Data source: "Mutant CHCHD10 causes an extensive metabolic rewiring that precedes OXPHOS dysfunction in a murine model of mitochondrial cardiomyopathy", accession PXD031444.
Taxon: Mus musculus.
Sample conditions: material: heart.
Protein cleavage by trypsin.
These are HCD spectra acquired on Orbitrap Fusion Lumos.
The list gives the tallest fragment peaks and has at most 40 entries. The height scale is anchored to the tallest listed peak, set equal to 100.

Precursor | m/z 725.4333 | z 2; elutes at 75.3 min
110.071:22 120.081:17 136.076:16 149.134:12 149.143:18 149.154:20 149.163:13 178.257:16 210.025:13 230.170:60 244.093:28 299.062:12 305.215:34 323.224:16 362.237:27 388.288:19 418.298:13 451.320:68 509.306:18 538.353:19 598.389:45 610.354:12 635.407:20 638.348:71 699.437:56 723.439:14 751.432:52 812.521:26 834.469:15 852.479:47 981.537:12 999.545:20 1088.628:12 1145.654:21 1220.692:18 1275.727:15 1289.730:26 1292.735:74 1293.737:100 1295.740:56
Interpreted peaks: 638.348 (b3), 451.320 (y1), 699.437 (y3), 751.432 (b4), 852.479 (b5), 598.389 (y2), 305.215 (tag ion), 362.237 (b1), 812.521 (y4), 999.545 (b6), 509.306 (b2), 120.081 (immonium F), 834.469 (b5-H2O), 723.439 (a4), 610.354 (a3), 1088.628 (y6), 981.537 (b6-H2O)
Putative IDs:
#1 [TMTpro]-GFELTFK[TMTpro] (99%)
Formula: C57[13C]14H110N10[15N]4O17 | Matched intensity: 47% | Bond coverage: 6 of 6 | From protein: Dolichyl-diphosphooligosaccharide--protein glycosyltransferase 48 kDa subunit (Ddost, O54734) | Location: 56-62 | Protein's organism: Mus musculus | Residues the ladder does not order: none